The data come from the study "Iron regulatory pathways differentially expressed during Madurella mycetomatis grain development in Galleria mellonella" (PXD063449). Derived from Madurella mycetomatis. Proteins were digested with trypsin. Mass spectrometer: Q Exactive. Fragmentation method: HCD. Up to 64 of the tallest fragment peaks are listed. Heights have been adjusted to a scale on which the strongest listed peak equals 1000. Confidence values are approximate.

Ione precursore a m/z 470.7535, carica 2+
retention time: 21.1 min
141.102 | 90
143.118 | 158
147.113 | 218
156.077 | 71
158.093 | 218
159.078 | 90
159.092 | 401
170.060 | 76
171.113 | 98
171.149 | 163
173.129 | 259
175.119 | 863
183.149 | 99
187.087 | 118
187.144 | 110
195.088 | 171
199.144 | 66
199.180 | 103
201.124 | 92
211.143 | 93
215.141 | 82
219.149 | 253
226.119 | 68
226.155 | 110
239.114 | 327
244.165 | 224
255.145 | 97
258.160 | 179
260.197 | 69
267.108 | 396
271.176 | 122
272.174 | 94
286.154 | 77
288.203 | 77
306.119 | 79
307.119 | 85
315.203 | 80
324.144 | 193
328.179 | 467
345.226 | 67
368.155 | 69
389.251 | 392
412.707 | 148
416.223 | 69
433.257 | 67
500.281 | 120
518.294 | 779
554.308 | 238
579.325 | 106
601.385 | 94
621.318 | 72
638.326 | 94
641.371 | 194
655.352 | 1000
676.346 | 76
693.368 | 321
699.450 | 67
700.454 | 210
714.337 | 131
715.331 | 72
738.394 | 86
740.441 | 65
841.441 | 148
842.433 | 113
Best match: VWHETLR (99%)
Modified residues: none
Formula: C43H65N13O11
Protein: Retinol dehydrogenase 14 (MMYC01_209895, A0A175VPI2)
Protein's organism: Madurella mycetomatis
Order taken from the database: V1-W2
Explained peaks: 655.35 y5; 175.12 y1; 518.29 y4; 328.18 y5 2+; 159.09 Imm-W; 267.11 int HE; 389.25 y3; 239.11 int HE-CO; 158.09 y1-NH3; 324.14 int WH; 258.16 a2; 412.71 y6-NH3 2+; 271.18 y2-NH3; 500.28 y4-H2O; 187.14 int TL-CO; 638.33 y5-NH3; 215.14 int TL; 288.20 y2; 286.15 b2; 368.16 int HET